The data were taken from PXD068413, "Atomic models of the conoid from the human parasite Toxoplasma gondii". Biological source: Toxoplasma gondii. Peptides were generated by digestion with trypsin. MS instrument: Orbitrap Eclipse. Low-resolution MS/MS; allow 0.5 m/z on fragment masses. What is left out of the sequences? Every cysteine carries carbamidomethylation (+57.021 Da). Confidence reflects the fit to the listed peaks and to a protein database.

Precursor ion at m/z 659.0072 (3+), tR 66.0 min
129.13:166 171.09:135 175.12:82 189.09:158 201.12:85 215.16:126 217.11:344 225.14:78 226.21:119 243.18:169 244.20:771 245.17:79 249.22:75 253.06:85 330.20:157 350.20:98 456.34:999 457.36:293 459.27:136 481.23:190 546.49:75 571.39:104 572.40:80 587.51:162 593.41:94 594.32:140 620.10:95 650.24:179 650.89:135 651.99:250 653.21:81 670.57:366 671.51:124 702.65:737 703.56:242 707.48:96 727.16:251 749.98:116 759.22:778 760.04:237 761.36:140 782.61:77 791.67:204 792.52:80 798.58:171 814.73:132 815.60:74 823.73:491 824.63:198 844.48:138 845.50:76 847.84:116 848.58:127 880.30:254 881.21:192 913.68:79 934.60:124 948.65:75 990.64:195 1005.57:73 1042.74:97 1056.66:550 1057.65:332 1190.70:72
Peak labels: 175.12 y1, 456.34 y4, 571.39 y5, 670.57 y6, 798.58 y7, 587.51 y10++, 651.99 y11++, 702.65 y12++, 759.22 y13++, 823.73 y14++, 880.30 y15++, 217.11 b2, 330.20 b3, 459.27 b4, 844.48 b15++, 189.09 a2, 457.36 y4 M+1, 671.51 y6 M+1
Matches:
1. TDLELTEEM[+15.9949]VKVDPALR (99%)
Chemical formula: C84H143N21O31S
Monoisotopic mass: 1973.9980 Da
Share of listed intensity explained: 45%
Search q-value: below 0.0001
Source protein: Uncharacterized protein (TGME49_297810, A0A125YGW7)
Location: 217-233
Organism: Toxoplasma gondii
Precursor neutral mass: 1974.000 Da